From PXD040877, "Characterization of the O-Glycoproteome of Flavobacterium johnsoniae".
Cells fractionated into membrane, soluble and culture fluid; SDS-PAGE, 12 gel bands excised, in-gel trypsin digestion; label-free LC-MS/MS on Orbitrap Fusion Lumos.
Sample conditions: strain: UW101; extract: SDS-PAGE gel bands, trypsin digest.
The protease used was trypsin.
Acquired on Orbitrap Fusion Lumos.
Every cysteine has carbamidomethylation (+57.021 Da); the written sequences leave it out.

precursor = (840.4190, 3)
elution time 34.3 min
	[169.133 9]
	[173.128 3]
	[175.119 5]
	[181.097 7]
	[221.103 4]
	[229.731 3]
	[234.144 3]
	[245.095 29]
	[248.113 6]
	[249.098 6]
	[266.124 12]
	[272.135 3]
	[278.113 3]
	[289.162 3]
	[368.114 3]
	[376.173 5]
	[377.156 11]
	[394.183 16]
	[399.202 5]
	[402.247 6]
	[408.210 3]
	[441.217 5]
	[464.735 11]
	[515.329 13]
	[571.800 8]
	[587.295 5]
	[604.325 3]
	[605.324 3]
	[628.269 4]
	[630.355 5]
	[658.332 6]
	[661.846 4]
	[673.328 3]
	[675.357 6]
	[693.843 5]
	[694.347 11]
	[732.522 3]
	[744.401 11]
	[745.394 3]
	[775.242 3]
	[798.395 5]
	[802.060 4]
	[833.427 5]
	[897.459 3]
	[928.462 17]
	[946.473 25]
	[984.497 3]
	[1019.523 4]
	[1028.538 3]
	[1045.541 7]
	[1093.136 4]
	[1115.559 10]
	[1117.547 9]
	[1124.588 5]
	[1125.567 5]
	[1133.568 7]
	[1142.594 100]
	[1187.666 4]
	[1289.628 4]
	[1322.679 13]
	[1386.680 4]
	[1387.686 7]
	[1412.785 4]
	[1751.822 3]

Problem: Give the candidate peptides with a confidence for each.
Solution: QHQPLAGTVSNPM[+15.9949]PVW[+15.9949]NDIINR
Probability correct: 85%

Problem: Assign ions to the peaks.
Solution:
* 175.119 = y1
* 245.095 = PM[+15.9949] internal
* 248.113 = b2-H2O
* 249.098 = b2-NH3
* 266.124 = b2
* 272.135 = y2-NH3
* 289.162 = y2
* 376.173 = b3-H2O
* 377.156 = b3-NH3
* 394.183 = b3
* 399.202 = PVW[+15.9949] internal
* 402.247 = y3
* 408.210 = b8-H2O++
* 441.217 = PM[+15.9949]PV internal
* 464.735 = y7-H2O++
* 515.329 = y4
* 571.800 = y9++
* 587.295 = b5-NH3
* 604.325 = b5
* 628.269 = PVW[+15.9949]ND internal
* 630.355 = y5
* 658.332 = b6-NH3
* 661.846 = y11-CH4SO++
* 675.357 = b6
* 693.843 = y11++
* 744.401 = y6
* 833.427 = b8
* 928.462 = y7-H2O
* 946.473 = y7
* 1019.523 = b10
* 1045.541 = y8
* 1115.559 = b11-H2O
* 1124.588 = y9-H2O
* 1125.567 = y9-NH3
* 1133.568 = b11
* 1142.594 = y9
* 1289.628 = y10
* 1322.679 = y11-CH4SO
* 1386.680 = y11
* 1387.686 = y11 iso1